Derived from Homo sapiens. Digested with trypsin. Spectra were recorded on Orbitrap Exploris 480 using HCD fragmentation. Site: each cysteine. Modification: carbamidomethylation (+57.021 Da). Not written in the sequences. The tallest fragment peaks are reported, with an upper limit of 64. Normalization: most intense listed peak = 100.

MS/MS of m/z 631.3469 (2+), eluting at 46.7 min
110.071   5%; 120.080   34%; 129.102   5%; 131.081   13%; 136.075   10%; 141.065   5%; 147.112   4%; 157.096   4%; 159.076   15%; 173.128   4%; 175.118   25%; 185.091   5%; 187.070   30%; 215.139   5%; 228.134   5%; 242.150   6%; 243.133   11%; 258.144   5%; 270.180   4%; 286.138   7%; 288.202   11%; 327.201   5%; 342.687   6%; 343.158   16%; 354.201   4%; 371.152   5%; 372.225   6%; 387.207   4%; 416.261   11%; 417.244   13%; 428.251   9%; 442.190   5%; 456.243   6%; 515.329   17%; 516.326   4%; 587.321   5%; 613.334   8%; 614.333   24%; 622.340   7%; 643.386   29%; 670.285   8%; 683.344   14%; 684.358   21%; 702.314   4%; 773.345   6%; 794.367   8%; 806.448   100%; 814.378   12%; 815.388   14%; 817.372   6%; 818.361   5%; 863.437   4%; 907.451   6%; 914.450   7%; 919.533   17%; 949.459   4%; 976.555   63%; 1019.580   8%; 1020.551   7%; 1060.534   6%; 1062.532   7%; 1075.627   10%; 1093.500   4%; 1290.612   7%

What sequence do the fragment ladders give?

The precursor ion at m/z 631.3469 carries charge 2+, so its neutral mass is 1260.679 Da.

For the y series, read from the C-terminus and start from water plus a proton (19.018):
y1 175.118: +156.100 = R
y2 288.202: +113.084 = L/I
y3 416.261: +128.059 = Q
y4 515.329: +99.068 = V
y5 643.386: +128.057 = Q
y6 806.448: +163.062 = Y
y7 919.533: +113.085 = L/I
y8 976.555: +57.022 = G
y9 1075.627: +99.072 = V
Gap from the last y ion to MH+: 186.06 = a gap that may be W, or A + D, or E + G (this step gives no order)

b series, read from the N-terminus, beginning at a proton (1.007):
b 187.070: +186.063 = a gap that may be W, or A + D, or E + G (this step gives no order)
b 286.138: +99.068 = V
b 343.158: +57.020 = G
b 456.243: +113.085 = L/I

Sequence with mass gaps: [186.063]VGLYQVQLR. Mass does not tell L from I, so L stands for either.

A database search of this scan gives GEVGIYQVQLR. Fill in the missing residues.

186.063 = GE (calculated 186.064)
The peptide's calculated mass is 1260.683 Da.

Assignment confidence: firm
Fragment assignments:
129.102,VG-CO internal
136.075,immonium Y
157.096,VG internal
159.076,a2
175.118,y1
187.070,b2
228.134,QV internal
242.150,QL internal
258.144,a3
270.180,VGI internal
286.138,b3
288.202,y2
343.158,b4
416.261,y3
428.251,a5
456.243,b5
515.329,y4
622.340,prec-H2O++
643.386,y5
806.448,y6
919.533,y7
976.555,y8
1075.627,y9